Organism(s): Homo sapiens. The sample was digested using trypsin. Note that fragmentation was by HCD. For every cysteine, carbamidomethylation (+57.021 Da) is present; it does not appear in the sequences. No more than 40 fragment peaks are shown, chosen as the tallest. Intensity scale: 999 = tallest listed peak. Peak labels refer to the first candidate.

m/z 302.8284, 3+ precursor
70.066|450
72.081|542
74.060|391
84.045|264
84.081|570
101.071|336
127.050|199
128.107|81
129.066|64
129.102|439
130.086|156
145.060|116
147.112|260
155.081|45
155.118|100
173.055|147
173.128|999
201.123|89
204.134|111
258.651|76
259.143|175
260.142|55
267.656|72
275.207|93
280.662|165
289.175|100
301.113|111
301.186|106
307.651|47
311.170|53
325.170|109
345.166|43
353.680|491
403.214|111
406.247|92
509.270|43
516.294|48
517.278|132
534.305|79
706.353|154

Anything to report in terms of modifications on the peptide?
No.

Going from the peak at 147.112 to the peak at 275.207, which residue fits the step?
The interval measures 128.095 and matches lysine (K), residue mass 128.095.

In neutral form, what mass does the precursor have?
905.463 Da, obtained as 3 × (m/z − 1.00728).

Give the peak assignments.
147.11 (y1), 74.06 (y1++), 275.21 (y2), 406.25 (y3), 534.31 (y4), 267.66 (y4++), 325.17 (y5++), 706.35 (y6), 353.68 (y6++), 403.21 (y7++), 201.12 (b2), 129.10 (y1-H2O), 130.09 (y1-NH3), 516.29 (y4-H2O), 517.28 (y4-NH3), 259.14 (y4-NH3++), 345.17 (y6-NH3++), 173.13 (a2), 145.06 (int. GD-CO), 173.06 (int. GD), 260.14 (int. MK), 301.11 (int. GDQ), 72.08 (immonium V), 84.05 (immonium Q-NH3), 84.08 (immonium K-NH3), 101.07 (immonium Q)

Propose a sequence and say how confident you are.
TVGDQMKK
Confidence in the match: 0.99

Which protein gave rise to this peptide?
Pre-mRNA-processing factor 6 (PRPF6, O94906), residues 55 to 62.

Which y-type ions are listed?
y1, y2, y3, y4, y5, y6 and y7.

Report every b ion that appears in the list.
b2.